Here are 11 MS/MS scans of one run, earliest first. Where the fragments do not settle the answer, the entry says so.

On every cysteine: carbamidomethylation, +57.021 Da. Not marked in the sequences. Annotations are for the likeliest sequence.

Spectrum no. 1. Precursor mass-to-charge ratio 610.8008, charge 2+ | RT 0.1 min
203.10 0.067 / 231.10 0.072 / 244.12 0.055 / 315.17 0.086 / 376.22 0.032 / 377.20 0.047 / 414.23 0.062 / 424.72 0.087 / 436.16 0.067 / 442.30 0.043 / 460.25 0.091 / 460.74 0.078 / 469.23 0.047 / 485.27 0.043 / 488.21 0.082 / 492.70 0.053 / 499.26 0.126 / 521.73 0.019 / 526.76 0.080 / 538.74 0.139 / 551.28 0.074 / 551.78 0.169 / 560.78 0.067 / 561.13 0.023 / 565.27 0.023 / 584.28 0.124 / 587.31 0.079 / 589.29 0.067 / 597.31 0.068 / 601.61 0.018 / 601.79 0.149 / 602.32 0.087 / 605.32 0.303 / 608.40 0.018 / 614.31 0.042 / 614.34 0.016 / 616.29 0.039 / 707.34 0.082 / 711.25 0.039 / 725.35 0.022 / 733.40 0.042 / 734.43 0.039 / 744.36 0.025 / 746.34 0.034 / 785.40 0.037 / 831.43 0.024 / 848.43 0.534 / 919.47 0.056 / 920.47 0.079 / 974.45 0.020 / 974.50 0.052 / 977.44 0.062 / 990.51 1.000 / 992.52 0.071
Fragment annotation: no ion series assigned
Proposed peptides: no confident match

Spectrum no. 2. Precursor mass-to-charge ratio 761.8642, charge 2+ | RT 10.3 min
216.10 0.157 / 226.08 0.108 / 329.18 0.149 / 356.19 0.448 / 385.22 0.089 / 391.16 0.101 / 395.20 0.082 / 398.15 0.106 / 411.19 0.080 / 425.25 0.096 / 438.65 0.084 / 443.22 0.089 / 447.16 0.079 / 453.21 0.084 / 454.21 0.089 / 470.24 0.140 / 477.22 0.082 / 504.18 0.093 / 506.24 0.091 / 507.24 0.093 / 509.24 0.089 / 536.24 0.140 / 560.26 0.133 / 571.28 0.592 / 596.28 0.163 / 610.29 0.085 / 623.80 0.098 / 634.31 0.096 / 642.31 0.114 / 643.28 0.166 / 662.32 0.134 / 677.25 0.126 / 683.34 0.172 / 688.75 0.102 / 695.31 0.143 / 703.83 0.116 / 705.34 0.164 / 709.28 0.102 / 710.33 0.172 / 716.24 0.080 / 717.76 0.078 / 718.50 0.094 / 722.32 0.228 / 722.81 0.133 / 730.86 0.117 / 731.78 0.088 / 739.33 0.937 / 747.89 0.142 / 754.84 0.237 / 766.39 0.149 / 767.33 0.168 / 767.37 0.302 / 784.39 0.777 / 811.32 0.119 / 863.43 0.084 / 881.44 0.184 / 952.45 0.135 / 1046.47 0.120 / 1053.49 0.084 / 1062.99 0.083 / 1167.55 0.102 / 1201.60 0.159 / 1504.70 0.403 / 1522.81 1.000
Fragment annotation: no ion series assigned
Proposed peptides: not identified

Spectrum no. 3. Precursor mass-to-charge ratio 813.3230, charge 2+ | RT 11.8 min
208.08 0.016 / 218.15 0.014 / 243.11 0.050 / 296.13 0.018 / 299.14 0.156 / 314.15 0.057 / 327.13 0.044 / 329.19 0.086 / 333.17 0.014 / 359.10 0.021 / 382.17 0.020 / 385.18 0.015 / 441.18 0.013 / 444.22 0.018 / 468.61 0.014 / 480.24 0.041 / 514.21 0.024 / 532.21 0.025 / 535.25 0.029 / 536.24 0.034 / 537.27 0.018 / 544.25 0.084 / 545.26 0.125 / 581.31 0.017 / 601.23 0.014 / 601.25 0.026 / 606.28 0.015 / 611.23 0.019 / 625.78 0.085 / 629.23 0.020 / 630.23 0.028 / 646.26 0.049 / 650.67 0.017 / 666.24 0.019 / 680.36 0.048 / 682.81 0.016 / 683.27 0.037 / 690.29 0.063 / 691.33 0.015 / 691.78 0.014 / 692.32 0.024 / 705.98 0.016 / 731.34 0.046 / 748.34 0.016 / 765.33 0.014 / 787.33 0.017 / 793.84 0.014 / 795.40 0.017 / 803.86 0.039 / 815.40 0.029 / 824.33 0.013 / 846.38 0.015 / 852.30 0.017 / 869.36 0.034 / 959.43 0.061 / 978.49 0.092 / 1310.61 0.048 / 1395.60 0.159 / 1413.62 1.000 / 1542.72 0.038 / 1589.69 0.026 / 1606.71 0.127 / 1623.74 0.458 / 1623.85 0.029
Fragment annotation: no ion series assigned
Proposed peptides: unassigned

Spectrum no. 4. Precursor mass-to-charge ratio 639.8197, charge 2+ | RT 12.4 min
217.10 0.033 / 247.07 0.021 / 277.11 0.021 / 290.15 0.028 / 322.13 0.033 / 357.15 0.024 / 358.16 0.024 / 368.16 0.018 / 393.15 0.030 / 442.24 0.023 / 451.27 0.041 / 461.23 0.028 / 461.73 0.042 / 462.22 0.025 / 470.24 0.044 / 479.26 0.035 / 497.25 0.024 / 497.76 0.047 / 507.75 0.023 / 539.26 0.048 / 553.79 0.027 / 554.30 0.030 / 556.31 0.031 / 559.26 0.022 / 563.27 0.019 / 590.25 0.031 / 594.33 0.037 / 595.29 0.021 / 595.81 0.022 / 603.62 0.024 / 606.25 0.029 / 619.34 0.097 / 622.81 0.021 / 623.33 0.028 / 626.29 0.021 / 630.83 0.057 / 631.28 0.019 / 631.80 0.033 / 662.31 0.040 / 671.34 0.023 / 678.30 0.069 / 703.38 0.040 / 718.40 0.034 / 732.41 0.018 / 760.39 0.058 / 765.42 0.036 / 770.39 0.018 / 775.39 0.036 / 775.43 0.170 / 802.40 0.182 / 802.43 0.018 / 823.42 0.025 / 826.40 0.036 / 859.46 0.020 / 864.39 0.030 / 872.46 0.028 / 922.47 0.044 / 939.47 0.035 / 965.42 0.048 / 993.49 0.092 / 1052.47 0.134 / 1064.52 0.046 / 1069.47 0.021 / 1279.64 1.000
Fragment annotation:
mz,ion
563.27,y5
678.30,y6
864.39,y7
965.42,y8
1052.47,y9
826.40,b7-H2O
Proposed peptides: {"LISTWDQNSSK": "90%"}
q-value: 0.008 | Source protein: Myosin-1 (MYO1, P08964)

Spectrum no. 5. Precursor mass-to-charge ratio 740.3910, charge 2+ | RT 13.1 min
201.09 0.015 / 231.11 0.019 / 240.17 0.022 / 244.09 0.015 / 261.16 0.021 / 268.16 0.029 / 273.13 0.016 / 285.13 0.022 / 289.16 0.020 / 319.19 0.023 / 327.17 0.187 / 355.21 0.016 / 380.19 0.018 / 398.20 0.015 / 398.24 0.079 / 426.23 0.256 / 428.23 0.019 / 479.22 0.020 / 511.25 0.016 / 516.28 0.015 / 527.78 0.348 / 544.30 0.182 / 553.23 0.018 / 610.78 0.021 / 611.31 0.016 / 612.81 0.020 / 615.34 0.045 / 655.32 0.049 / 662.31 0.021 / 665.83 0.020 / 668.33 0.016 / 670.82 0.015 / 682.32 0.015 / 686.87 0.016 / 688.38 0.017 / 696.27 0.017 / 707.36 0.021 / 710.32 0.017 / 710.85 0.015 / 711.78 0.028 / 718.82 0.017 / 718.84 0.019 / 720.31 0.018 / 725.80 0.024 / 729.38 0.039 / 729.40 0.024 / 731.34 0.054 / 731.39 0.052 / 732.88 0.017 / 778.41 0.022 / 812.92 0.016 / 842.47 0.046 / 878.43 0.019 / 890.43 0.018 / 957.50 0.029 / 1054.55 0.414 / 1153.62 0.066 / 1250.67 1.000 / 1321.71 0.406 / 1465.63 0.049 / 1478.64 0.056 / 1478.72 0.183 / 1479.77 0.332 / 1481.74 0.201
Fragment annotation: no ion series assigned
Proposed peptides: no peptide assigned

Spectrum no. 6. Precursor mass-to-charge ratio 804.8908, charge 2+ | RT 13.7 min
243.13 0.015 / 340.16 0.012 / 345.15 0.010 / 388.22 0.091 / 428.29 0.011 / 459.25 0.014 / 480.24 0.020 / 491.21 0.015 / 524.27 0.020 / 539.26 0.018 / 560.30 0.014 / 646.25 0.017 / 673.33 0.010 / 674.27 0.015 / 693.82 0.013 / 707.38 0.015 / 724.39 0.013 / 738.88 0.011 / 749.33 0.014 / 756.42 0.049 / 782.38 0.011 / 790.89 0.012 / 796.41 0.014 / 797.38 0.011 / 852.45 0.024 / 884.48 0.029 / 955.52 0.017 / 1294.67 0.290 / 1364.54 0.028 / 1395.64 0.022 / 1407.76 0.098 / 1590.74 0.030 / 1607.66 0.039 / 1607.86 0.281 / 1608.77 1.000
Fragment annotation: no ion series assigned
Proposed peptides: not identified

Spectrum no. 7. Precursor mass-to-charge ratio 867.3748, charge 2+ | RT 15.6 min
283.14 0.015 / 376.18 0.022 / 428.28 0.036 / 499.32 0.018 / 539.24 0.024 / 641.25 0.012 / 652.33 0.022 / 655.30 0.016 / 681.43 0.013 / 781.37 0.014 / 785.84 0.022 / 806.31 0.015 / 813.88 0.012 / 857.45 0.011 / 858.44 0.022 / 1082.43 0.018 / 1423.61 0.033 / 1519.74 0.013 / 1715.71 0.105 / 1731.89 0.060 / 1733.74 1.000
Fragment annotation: no ion series assigned
Proposed peptides: unassigned

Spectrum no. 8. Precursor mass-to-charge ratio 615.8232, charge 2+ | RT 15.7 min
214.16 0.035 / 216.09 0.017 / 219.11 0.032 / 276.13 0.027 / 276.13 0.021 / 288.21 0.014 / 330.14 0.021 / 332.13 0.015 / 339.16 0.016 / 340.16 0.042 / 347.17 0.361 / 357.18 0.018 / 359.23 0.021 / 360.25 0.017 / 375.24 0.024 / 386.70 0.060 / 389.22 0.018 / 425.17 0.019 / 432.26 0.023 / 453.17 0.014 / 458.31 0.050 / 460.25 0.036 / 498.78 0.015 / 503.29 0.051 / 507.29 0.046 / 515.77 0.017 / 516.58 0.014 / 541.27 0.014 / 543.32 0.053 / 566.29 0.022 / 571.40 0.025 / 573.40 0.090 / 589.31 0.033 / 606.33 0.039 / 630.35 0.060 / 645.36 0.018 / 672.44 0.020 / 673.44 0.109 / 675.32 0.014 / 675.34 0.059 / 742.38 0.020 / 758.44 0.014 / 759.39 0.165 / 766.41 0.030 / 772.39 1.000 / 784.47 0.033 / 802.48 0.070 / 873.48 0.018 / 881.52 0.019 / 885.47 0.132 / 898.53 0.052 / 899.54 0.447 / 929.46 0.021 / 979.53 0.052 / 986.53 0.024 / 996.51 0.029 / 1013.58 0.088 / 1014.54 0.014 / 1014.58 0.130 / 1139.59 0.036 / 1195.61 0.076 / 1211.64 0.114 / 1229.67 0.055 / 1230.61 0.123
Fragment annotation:
mz,ion
566.29,y6
766.41,y8
929.46,y9
515.77,y10^2+
Proposed peptides: {"LSTYSLASGGFK": "55%"}

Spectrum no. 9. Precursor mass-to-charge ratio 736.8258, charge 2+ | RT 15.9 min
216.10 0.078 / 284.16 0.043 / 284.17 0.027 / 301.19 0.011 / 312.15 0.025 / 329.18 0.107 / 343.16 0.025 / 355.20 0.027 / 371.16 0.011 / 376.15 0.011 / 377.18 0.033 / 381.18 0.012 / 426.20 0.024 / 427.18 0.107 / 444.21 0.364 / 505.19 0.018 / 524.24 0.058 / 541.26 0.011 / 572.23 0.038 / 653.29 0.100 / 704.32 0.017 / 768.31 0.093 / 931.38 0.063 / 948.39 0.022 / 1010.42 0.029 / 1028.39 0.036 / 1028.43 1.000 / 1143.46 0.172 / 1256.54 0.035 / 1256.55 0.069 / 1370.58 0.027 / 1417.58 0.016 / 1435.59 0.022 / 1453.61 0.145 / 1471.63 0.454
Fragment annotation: no ion series assigned
Proposed peptides: no peptide assigned

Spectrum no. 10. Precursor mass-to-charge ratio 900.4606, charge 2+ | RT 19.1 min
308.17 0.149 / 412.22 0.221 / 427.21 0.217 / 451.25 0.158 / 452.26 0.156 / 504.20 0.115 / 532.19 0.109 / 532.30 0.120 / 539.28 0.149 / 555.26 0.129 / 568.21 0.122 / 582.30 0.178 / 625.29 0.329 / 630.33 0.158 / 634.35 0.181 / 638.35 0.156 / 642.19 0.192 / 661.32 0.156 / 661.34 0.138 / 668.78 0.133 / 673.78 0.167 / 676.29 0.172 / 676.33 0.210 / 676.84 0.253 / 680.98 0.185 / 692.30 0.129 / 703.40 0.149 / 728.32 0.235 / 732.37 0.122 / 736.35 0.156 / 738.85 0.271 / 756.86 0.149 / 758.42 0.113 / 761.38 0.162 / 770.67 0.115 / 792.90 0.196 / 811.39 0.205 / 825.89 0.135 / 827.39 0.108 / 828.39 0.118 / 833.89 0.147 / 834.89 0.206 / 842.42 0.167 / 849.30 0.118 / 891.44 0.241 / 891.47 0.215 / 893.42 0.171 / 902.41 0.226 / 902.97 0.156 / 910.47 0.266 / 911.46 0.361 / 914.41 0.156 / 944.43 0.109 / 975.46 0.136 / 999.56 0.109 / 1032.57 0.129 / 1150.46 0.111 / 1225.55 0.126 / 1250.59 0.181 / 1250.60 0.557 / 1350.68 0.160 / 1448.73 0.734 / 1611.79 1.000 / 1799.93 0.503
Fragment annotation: no ion series assigned
Proposed peptides: no confident match

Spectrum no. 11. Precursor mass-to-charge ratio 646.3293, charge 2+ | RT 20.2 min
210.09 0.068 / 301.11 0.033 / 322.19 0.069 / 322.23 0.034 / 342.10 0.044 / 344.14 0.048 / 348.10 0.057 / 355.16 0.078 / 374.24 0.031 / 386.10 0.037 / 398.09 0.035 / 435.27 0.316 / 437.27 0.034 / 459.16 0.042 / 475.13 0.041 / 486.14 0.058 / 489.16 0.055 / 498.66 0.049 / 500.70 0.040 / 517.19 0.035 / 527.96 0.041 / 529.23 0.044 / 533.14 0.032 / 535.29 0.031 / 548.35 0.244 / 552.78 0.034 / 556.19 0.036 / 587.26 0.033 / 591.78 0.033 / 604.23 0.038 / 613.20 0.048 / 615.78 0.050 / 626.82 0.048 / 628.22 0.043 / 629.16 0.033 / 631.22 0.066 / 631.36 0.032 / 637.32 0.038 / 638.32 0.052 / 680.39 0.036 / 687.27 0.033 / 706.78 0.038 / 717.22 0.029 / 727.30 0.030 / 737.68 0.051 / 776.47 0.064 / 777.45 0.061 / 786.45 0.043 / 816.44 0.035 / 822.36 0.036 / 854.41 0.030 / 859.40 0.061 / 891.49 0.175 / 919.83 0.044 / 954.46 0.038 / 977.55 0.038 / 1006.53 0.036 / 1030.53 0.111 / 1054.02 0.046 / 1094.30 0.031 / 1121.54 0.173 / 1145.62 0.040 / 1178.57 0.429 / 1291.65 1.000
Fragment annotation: no ion series assigned
Proposed peptides: unknown

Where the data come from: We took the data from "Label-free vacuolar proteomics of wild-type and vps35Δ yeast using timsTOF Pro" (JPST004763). Species of origin: Saccharomyces cerevisiae. Sample conditions: strain: BY4741; material: isolated vacuoles; genotype: vps35 deletion; time: stationary phase. The peptides result from digestion with trypsin. Spectra were acquired on timsTOF Pro.